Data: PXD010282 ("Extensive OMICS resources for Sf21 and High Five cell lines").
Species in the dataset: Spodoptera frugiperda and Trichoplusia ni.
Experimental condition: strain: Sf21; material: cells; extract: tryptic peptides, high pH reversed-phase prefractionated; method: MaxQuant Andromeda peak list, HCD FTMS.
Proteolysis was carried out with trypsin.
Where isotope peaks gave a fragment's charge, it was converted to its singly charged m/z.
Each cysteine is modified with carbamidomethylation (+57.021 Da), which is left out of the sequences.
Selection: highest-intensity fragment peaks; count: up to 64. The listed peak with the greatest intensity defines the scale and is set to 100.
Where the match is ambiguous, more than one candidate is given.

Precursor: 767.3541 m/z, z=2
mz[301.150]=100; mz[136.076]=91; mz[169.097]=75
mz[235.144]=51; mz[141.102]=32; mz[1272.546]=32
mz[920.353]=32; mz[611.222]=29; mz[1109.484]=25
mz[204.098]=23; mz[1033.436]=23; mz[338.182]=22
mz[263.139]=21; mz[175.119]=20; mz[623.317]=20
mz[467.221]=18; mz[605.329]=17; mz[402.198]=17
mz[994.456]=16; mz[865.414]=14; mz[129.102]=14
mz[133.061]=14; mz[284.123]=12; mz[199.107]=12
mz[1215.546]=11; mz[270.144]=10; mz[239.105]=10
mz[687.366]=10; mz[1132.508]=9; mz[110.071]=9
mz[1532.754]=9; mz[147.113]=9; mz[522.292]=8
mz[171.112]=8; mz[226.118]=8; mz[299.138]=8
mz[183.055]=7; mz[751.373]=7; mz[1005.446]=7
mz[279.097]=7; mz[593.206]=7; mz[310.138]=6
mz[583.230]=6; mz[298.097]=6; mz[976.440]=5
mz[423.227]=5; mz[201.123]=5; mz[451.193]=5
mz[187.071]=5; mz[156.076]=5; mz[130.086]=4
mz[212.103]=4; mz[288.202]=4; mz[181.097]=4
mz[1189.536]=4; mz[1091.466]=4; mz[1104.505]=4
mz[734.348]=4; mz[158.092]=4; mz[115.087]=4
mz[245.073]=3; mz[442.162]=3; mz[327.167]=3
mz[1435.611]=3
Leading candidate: TPDHCPPDIVTPAN (99%)
Modifications: only the fixed ones | Elemental formula: C65H100N18O23S | Matched intensity: 36% | Cleavages seen: 9 of 13 | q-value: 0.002 | Protein match: phosphatidylinositol-3,5-bisphosphate 3-phosphatase (LOC118271361, A0A9R0DRZ1) | Protein positions: 734-747 | Taxon: Spodoptera frugiperda
Annotation:
* 110.071 = immonium H
* 133.061 = y1
* 171.112 = a2
* 181.097 = b2-18
* 187.071 = y2-17
* 199.107 = b2
* 204.098 = y2
* 270.144 = int(TPA)
* 284.123 = y3-17
* 301.150 = y3
* 310.138 = int(PPD)
* 402.198 = y4
* 451.193 = b4
* 522.292 = int(PPDIV)
* 583.230 = a5
* 611.222 = b5
* 920.353 = b8
* 1005.446 = a9
* 1033.436 = b9
* 1132.508 = b10
* 1215.546 = b11-18